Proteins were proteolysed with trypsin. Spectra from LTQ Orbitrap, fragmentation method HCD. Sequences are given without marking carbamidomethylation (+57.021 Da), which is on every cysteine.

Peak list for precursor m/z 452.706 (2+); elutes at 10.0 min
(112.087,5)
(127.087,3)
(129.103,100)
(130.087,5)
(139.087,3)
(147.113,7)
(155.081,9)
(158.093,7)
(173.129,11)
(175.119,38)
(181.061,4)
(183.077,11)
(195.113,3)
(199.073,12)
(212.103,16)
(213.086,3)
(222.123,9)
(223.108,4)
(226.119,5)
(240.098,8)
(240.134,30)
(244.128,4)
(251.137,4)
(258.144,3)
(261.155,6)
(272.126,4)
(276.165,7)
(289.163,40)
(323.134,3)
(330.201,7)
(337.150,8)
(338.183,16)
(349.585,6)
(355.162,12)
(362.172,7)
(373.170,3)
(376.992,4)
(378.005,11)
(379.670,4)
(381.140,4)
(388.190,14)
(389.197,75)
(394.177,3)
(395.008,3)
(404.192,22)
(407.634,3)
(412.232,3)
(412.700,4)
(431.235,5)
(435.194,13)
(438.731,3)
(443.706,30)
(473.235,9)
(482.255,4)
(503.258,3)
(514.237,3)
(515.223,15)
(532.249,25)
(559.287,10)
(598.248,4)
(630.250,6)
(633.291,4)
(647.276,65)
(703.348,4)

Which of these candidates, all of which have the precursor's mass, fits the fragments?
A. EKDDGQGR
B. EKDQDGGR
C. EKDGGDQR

B
Totals of matched b and y ions: 6 for A, 8 for B and 6 for C.

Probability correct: 0.90
Ion assignments: 112.087 = imm R-NH3, 158.093 = y1-NH3+, 175.119 = y1+, 240.134 = b2-H2O+, 244.128 = KD internal, 258.144 = b2+, 289.163 = y3+, 355.162 = b3-H2O+, 373.170 = b3+, 388.190 = y7++, 404.192 = y4+, 443.706 = precursor-H2O++, 514.237 = y5-H2O+, 515.223 = y5-NH3+, 532.249 = y5+, 598.248 = b5-H2O+, 630.250 = y6-NH3+, 647.276 = y6+